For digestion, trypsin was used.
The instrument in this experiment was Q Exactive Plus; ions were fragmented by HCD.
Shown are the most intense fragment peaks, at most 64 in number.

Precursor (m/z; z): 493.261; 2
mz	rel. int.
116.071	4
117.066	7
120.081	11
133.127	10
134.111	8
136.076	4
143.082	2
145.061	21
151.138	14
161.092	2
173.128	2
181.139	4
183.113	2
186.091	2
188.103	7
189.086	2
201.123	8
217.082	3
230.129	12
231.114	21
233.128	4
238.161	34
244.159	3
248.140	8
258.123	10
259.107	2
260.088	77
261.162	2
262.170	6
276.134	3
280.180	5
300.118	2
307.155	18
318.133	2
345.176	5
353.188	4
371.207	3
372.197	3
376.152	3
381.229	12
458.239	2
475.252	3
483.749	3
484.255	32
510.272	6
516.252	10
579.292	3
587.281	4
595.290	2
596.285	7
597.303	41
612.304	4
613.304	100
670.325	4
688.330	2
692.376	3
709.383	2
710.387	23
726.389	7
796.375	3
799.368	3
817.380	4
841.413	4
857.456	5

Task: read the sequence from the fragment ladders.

Precursor m/z 493.261, charge 2+, neutral mass 984.507 Da.

The y series goes from the C-terminus, and its starting value is water plus a proton (19.018):
y1 151.138: +132.120 = K(+4.03)
y2 280.180: +129.042 = E
y3 381.229: +101.049 = T
y4 510.272: +129.043 = E
y5 597.303: +87.031 = S
y6 710.387: +113.084 = L/I
y7 857.456: +147.069 = F
Last y ion to whole peptide (MH+): 128.06 = Q

Peptide matched to the spectrum: QFLSETEK(+4.03), computed mass 984.507 Da. These steps cannot tell L from I.

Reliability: 99%
Explained peaks:
151.138	y1
280.180	y2
381.229	y3
510.272	y4
597.303	y5
710.387	y6
857.456	y7
276.134	b2
133.127	y1-H2O
134.111	y1-NH3
262.170	y2-H2O
579.292	y5-H2O
692.376	y6-H2O
258.123	b2-H2O
259.107	b2-NH3
371.207	b3-H2O
458.239	b4-H2O
587.281	b5-H2O
688.330	b6-H2O
817.380	b7-H2O
248.140	a2
484.255	parent-H2O^2+
120.081	F immonium